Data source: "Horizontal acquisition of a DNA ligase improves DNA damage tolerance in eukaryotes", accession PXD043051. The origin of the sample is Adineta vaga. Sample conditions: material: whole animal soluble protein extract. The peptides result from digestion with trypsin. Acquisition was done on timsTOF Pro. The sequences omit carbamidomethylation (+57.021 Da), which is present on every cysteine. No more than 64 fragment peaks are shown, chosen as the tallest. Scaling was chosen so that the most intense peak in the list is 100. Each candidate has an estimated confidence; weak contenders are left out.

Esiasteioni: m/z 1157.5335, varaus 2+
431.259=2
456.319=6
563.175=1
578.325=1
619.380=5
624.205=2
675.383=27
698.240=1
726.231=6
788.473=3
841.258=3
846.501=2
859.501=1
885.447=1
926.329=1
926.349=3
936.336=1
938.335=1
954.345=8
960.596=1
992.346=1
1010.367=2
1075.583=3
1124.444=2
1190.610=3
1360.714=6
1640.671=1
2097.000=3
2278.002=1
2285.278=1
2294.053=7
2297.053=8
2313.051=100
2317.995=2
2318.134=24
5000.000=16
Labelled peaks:
y5	431.259
b5	563.175
y6	578.325
y7	675.383
a6	698.240
b6	726.231
y8	788.473
b7	841.258
y9	859.501
a8	926.349
b8-H2O	936.336
b8	954.345
y11	1075.583
b10	1124.444
y12	1190.610
y14	1360.714
y20	2097.000
Top candidate: GCCQGYDIGLDTDALPFGAVGK (0.99)
Modifications: only the fixed ones
Formula: C99H152N26O34S2
Mass error: +5.1 ppm
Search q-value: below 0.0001
Measured neutral mass: 2313.052 Da
Residues the ladder does not order: G1-C2, C3-G5, G9-L10, T12-D13, G18-K22